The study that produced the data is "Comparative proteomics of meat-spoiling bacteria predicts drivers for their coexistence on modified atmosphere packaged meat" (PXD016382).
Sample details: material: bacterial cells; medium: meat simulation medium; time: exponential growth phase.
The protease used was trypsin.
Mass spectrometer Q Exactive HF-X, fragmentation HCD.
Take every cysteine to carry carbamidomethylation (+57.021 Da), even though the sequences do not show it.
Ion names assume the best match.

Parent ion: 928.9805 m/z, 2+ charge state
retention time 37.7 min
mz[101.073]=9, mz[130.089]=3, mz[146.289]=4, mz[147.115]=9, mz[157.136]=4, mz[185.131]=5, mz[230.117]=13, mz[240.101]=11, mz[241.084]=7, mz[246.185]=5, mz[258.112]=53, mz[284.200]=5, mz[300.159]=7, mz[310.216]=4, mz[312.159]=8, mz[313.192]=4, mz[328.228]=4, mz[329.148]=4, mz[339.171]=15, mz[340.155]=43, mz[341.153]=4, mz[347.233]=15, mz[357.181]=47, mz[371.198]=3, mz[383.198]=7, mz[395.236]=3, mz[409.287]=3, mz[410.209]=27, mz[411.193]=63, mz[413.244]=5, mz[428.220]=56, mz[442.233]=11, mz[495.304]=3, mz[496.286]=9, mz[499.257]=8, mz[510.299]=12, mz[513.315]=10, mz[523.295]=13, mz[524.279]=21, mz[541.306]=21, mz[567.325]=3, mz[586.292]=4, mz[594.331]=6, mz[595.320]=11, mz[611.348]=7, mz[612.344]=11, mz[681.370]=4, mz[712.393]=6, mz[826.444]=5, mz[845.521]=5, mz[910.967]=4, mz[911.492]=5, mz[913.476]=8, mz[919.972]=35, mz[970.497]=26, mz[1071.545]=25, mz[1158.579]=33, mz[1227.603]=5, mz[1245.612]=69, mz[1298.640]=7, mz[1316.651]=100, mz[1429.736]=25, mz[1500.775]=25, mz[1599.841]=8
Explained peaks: 147.115 y1, 246.185 y2, 347.233 y3, 510.299 y4, 611.348 y5, 712.393 y6, 826.444 y7, 913.476 y8, 970.497 y9, 1071.545 y10, 1158.579 y11, 1245.612 y12, 1316.651 y13, 1429.736 y14, 1500.775 y15, 1599.841 y16, 258.112 b2, 357.181 b3, 428.220 b4, 541.306 b5, 612.344 b6, 130.089 y1-NH3, 1227.603 y12-H2O, 1298.640 y13-H2O, 240.101 b2-H2O, 241.084 b2-NH3, 339.171 b3-H2O, 340.155 b3-NH3, 410.209 b4-H2O, 411.193 b4-NH3, 523.295 b5-H2O, 524.279 b5-NH3, 594.331 b6-H2O, 595.320 b6-NH3, 681.370 b7-H2O, 101.073 a1, 230.117 a2, 919.972 precursor-H2O^2+, 157.136 int AI-CO, 185.131 int AI, 284.200 int VAI, 300.159 int EVA, 413.244 int EVAI
Assignment: QEVAIASSTGSNTTYTVK, probability 99%
Modifications: none
Calculated monoisotopic mass: 1855.9163 Da
Cleavages seen: 16 of 17